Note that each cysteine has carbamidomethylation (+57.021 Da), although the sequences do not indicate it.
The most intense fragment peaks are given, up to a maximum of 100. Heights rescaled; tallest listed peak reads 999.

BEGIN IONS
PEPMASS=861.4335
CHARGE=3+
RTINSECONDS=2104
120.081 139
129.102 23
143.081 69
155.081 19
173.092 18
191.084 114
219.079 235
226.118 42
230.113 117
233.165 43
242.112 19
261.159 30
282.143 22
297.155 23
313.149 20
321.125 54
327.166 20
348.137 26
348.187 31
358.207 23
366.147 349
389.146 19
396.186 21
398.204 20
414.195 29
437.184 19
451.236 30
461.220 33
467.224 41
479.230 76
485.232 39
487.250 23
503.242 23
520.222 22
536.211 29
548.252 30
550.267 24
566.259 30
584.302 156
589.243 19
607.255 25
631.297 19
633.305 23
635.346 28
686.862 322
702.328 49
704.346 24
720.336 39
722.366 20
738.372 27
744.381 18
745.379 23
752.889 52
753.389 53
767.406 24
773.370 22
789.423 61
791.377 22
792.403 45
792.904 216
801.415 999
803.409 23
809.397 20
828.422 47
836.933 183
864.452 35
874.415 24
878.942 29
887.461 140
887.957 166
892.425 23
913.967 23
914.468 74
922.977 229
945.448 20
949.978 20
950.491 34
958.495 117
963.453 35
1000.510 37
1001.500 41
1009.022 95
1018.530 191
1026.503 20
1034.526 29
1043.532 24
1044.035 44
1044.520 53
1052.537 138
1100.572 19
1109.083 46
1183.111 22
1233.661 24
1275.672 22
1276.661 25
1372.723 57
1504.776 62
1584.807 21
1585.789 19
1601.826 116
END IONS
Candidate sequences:
  SMFLSTAATAPPSSSKPGPPPQSKPN [99%]
Bonds covered: 16 of 25
Source protein: Serine/threonine-protein kinase PAK 6 (PAK6, Q9NQU5)
Protein positions: 263-288
Observed mass: 2581.279 Da
Order not shown by the fragments: S1-M2, P12-S14, S15-K16, P17-G18, P20-S23, P25-N26
Assignments: 120.081 = imm(F), 143.081 = AA internal, 155.081 = PG internal, 173.092 = TA internal, 191.084 = a2, 219.079 = b2, 226.118 = PQ internal, 230.113 = y2, 233.165 = FL-28 internal, 261.159 = FL internal, 282.143 = PPS internal, 313.149 = PQS internal, 327.166 = y6-17(2+), 348.137 = b3-18, 358.207 = y3, 366.147 = b3, 451.236 = a4, 461.220 = b4-18, 479.230 = b4, 487.250 = PSSSK internal, 548.252 = b5-18, 566.259 = b5, 584.302 = PPSSSK internal, 635.346 = PPPQSK internal, 720.336 = b7-18, 744.381 = y15-17(2+), 752.889 = y15(2+), 753.389 = y15(2+) iso1, 767.406 = y7, 791.377 = b8-18, 792.403 = y16-18(2+), 792.904 = y16-17(2+), 801.415 = y16(2+), 828.422 = y17-17(2+), 836.933 = y17(2+), 864.452 = y8, 878.942 = y18-17(2+), 887.461 = y18(2+), 887.957 = y18(2+) iso1, 892.425 = b9-18, 913.967 = y19-18(2+), 914.468 = y19-17(2+), 922.977 = y19(2+), 949.978 = y20-17(2+), 958.495 = y20(2+), 963.453 = b10-18, 1000.510 = y10-18, 1001.500 = y10-17, 1009.022 = y21(2+), 1018.530 = y10, 1043.532 = y22-18(2+), 1044.035 = y22-18(2+) iso1, 1052.537 = y22(2+), 1100.572 = y23-17(2+), 1109.083 = y23(2+), 1233.661 = y12, 1504.776 = y15, 1584.807 = y16-17, 1601.826 = y16

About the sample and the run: Biological source: Homo sapiens. Ion dissociation was performed by HCD.